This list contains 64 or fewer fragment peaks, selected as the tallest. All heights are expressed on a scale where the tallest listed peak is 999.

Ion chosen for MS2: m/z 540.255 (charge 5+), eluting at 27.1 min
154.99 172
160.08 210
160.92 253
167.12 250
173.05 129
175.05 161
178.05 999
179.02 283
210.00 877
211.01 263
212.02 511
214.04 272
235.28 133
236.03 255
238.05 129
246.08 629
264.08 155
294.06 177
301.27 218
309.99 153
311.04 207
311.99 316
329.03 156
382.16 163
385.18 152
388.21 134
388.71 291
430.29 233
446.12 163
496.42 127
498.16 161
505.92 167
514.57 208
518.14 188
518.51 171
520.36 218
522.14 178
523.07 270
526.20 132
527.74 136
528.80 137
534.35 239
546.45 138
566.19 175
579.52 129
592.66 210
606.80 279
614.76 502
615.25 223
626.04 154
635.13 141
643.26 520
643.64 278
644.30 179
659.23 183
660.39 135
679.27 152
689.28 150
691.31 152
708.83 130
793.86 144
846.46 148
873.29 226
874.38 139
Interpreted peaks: 175.05 = y1 +R | 246.08 = a2 | 614.76 = y10^2 or b15^3 | 679.27 = y11^2 or y6-H2O
Call: C[+57.0215]IC[+57.0215]RPGFAPSH[+57.0215]EPHHC[+57.0215]TPARPR 40%; alternatively C[+57.0215]IC[+57.0215]RPGFAPSHEPHH[+57.0215]C[+57.0215]TPARPR 10%; alternatively [+57.0215]-C[+57.0215]IC[+57.0215]RPGFAPSHEPHHC[+57.0215]TPARPR 5%; alternatively C[+57.0215]IC[+57.0215]RPGFAPSHEPH[+57.0215]HC[+57.0215]TPARPR 5%
The fragments leave the site open.
Measured neutral mass: 2696.239 Da

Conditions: Digested with trypsin. Precursors were fragmented using HCD. Low-resolution MS/MS; allow 0.5 m/z on fragment masses.